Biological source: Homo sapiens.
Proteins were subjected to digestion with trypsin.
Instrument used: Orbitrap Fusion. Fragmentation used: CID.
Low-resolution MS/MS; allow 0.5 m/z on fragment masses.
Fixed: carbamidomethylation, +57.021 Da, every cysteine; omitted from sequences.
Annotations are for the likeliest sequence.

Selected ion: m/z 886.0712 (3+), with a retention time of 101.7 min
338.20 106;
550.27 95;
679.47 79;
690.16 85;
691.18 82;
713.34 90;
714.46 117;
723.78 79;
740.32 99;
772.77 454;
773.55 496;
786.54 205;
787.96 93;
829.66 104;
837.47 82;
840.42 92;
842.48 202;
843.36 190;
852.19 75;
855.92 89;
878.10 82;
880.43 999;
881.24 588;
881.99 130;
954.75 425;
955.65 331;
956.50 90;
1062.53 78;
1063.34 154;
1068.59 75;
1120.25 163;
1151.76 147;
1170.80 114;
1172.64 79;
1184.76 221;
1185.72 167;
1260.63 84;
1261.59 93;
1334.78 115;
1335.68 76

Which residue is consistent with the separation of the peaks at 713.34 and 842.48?
The difference is 129.14, which corresponds to glutamate (E), residue mass 129.04.

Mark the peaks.
y2	338.20
y4	550.27
y5	713.34
y6	842.48
prec-H2O+++	880.43
y15++	954.75
y17++	1062.53
y8	1068.59
y18++	1120.25
y19++	1184.76

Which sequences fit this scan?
{"QCEDSEPFRQPVDLLEYPDYR": "confident, 99%"}